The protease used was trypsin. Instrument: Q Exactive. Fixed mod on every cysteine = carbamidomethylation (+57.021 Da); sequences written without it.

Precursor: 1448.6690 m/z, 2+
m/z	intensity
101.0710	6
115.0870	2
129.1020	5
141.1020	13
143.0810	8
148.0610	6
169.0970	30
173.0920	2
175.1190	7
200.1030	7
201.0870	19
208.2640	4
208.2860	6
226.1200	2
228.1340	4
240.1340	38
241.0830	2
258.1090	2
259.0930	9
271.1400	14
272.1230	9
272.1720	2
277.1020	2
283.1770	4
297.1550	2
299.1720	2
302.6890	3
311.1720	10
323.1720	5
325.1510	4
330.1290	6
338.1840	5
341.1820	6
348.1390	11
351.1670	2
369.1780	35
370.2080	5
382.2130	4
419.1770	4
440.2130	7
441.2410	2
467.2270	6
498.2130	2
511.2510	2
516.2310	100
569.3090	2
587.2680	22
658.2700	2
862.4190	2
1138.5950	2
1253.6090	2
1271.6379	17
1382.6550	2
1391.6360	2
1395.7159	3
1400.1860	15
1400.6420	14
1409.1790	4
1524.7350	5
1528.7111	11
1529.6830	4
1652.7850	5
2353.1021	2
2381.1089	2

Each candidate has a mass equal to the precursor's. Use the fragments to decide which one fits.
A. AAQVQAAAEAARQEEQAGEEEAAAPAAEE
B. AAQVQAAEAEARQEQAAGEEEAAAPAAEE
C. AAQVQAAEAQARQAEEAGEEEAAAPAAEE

The answer is A, AAQVQAAAEAARQEEQAGEEEAAAPAAEE. Matched b and y ions: 16 for A, 13 for B and 13 for C.

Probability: 0.99
Identified fragments: 148.0610 is y1; 277.1020 is y2; 348.1390 is y3; 419.1770 is y4; 516.2310 is y5; 587.2680 is y6; 143.0810 is b2; 271.1400 is b3; 370.2080 is b4; 569.3090 is b6; 1138.5950 is b12; 1395.7159 is b14; 1524.7350 is b15; 1652.7850 is b16; 862.4190 is b17 2+; 2381.1089 is b24; 259.0930 is y2-H2O; 330.1290 is y3-H2O; 498.2130 is y5-H2O; 115.0870 is a2; 2353.1021 is a24; 240.1340 is AAP internal; 258.1090 is AGE internal; 272.1230 is AAE internal; 299.1720 is AQV internal; 311.1720 is AAAP internal; 369.1780 is PAAE internal; 101.0710 is immonium Q